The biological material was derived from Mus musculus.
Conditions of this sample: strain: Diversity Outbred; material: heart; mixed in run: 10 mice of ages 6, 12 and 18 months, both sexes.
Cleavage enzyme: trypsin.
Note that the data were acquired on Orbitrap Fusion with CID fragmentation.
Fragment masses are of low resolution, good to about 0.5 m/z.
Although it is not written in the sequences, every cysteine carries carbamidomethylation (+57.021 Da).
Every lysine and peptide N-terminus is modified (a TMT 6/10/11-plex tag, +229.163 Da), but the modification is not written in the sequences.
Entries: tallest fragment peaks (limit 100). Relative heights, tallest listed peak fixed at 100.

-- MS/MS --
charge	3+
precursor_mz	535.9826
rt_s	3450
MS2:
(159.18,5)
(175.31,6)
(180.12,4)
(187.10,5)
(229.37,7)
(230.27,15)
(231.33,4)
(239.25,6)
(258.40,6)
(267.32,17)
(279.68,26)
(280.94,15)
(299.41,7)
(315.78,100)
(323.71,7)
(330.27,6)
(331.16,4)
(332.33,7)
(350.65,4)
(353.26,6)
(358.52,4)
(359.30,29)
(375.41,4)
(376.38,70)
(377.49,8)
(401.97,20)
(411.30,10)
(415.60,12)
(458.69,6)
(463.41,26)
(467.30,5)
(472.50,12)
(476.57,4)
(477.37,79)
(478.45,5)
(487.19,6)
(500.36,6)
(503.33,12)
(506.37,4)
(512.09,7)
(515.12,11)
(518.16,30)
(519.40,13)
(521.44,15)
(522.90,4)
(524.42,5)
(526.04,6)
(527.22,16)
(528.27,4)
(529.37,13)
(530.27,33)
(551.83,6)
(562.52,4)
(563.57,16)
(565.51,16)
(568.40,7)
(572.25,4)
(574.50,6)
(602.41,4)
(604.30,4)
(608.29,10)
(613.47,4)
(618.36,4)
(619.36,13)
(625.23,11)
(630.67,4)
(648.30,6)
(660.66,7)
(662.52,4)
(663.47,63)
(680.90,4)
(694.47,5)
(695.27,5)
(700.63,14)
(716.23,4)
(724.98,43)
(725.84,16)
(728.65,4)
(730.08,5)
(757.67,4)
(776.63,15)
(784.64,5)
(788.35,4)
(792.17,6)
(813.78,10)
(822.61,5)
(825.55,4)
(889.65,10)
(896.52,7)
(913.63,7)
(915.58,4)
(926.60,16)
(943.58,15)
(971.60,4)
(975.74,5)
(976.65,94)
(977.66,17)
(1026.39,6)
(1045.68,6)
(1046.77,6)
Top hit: ERN[Deamidated]SILWTK (very high)
Modified residues: deamidation on N3 | Monoisotopic mass: 1604.9292 Da | Precursor mass error: -2.0 ppm | Share of listed intensity explained: 49% | Backbone bonds with an ion: 6 of 8 | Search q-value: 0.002 | Source protein: Titin (Ttn, A2ASS6) | Protein's organism: Mus musculus | Observed mass: 1604.926 Da
Annotation:
315.78,b3(2+)
976.65,y6
477.37,y2
376.38,y1
663.47,y3
530.27,parent-H2O(3+)
359.30,b1 or b4(2+)
463.41,b6-H2O(2+)
977.66,y6 M+1
926.60,b6-NH3
565.51,b7(2+)
943.58,b6
776.63,y4
415.60,b5(2+)
472.50,b6(2+)
889.65,y5
377.49,y1 M+1
159.18,imm W
478.45,y2 M+1
602.41,a3